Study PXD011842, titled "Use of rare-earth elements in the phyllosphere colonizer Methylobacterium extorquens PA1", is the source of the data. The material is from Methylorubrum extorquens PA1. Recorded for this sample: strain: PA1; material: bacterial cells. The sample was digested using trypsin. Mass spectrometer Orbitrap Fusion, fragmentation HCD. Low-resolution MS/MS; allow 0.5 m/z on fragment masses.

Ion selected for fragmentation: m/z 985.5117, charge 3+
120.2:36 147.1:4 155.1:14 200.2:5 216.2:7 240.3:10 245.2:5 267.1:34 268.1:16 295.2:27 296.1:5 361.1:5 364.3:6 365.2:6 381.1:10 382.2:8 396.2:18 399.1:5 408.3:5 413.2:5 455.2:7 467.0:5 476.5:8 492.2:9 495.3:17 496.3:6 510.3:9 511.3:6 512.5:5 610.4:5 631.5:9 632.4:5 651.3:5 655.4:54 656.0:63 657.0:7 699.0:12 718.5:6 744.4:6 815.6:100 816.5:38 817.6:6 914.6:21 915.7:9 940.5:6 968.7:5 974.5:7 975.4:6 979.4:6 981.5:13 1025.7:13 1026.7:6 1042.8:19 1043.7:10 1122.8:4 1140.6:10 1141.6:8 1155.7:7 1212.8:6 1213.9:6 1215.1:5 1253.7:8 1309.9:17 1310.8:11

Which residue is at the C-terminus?
K, that is, lysine.

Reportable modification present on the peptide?
No, none.

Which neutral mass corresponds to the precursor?
The neutral mass is 2953.513 Da, from (m/z − 1.00728) × 3.

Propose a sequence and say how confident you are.
FFSQPFSVAEIFTGSPGIQVPLEDTIK (99%)

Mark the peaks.
y7 815.6 | y12^2+ 655.4 | y7 M+1 816.5 | F immonium 120.2 | a2 267.1 | b2 295.2 | y8 914.6 | y9 1042.8 | y12 1309.9 | y9-17 1025.7 | y13^2+ 699.0 | y12 M+1 1310.8 | b10 1140.6 | y9 M+1 1043.7 | b4 510.3 | y8 M+1 915.7 | b4-18 492.2 | b11 1253.7 | y4 476.5 | b10 M+1 1141.6 | y10 1155.7 | y11 1212.8 | b8 940.5 | y11 M+1 1213.9 | b3-18 364.3 | y6 718.5 | y9-17 M+1 1026.7 | y7^2+ 408.3 | y1 147.1

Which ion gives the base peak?
Ion: y7. m/z: 815.6. Corresponds to the last 7 residues (PLEDTIK), charge 1+.